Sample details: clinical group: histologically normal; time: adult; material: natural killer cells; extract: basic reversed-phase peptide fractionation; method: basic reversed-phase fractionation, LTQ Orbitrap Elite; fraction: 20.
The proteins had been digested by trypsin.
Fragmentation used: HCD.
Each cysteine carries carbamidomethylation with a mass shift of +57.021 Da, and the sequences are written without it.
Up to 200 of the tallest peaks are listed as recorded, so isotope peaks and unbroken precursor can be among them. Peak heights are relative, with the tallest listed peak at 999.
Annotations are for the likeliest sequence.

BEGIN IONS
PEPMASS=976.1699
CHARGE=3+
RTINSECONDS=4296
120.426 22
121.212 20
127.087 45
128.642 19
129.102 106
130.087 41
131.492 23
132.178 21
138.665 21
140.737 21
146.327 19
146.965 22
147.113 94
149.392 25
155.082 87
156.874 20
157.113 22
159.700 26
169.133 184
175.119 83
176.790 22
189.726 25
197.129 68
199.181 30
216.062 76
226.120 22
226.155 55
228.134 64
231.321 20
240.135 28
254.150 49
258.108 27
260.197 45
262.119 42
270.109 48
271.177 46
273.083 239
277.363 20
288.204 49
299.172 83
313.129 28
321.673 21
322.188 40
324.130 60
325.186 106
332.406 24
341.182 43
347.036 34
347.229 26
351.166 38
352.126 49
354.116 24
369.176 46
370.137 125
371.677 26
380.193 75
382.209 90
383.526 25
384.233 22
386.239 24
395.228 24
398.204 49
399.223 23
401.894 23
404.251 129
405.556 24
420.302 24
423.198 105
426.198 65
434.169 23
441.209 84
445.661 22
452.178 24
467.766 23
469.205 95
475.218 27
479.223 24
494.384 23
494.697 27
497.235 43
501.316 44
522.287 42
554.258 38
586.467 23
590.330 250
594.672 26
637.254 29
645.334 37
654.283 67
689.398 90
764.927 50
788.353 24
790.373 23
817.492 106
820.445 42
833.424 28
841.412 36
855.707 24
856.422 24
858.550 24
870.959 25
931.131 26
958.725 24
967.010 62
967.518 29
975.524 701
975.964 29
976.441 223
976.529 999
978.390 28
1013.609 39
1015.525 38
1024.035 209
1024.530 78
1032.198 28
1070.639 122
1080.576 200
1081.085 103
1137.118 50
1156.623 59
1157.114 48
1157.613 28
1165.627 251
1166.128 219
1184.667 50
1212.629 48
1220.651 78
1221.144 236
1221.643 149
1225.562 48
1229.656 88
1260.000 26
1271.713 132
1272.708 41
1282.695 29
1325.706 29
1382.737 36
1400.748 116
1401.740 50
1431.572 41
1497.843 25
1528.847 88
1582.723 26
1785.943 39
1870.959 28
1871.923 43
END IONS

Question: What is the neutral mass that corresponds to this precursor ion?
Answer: It is 2925.488 Da, since (m/z − 1.00728) × 3 gives that value.

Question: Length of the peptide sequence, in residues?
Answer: It has 27 residues.

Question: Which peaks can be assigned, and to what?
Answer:
147.11	y1 +K
260.20	y2 +I
347.23	y3 +S
404.25	y4 +G
590.33	y5 +W
689.40	y6 +V
817.49	y7 +K
1013.61	y9 +PV
1070.64	y10 +G
1271.71	y12 +SN
1400.75	y13 +E
1528.85	y14 +K
764.93	y14^2
1785.94	y16 +EQ
967.01	y17^2 +F
1024.04	y18^2 +N
1080.58	y19^2 +I
1137.12	y20^2 +I
1165.63	y21^2 +G
1229.66	y22^2 +Q
216.06	b2 +[+43.0058]-GD
273.08	b3 +G
370.14	b4 +P
469.21	b5 +V
654.28	b7 +QG
129.10	y1-18
130.09	y1-17
386.24	y4-18
1382.74	y13-18
820.45	y15-17^2
1015.53	y18-17^2
1156.62	y21-18^2
1220.65	y22-18^2
1221.14	y22-17^2
352.13	b4-18
637.25	b7-17
441.21	a5
127.09	GP-28 internal
155.08	GP internal
169.13	PV-28 internal
197.13	PV internal
228.13	VQ internal
254.15	GPV internal
258.11	EQ internal
262.12	NF internal
270.11	DGP internal
299.17	QGI internal
325.19	PVQ internal
369.18	DGPV internal
382.21	GPVQ internal
967.52	y17^2 M+1
1024.53	y18^2 M+1
1081.09	y19^2 M+1
1166.13	y21^2 M+1
1221.64	y22-17^2 M+1
1272.71	y12 M+1
1401.74	y13 M+1

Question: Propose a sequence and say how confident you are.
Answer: [+43.0058]-GDGPVQGIINFEQKESNGPVKVWGSIK, probability 99%